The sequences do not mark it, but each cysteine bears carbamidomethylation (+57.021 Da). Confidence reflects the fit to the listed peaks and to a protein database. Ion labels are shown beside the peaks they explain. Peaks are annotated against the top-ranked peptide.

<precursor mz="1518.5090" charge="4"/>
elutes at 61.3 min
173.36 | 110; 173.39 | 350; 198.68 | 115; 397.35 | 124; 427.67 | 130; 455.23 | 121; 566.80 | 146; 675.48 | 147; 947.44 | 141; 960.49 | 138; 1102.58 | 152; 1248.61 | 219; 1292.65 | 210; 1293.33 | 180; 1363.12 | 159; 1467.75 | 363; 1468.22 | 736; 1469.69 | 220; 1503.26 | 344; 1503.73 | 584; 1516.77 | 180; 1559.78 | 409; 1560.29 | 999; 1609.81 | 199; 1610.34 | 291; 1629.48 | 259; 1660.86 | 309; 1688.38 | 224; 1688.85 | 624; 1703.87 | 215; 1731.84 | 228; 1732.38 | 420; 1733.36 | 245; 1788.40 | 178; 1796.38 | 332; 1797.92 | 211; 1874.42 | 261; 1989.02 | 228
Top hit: unknown
Measured neutral mass: 6070.007 Da

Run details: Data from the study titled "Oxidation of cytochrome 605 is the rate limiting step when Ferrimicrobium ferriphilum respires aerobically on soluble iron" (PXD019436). Source species: Ferrimicrobium acidiphilum DSM 19497. Experimental condition: run type: fraction series; strain: DSM 19497; material: cells; fraction: basic reverse phase fraction 07. Proteolysis was carried out with trypsin. Mass spectrometer: Orbitrap Fusion. Fragmentation method: HCD.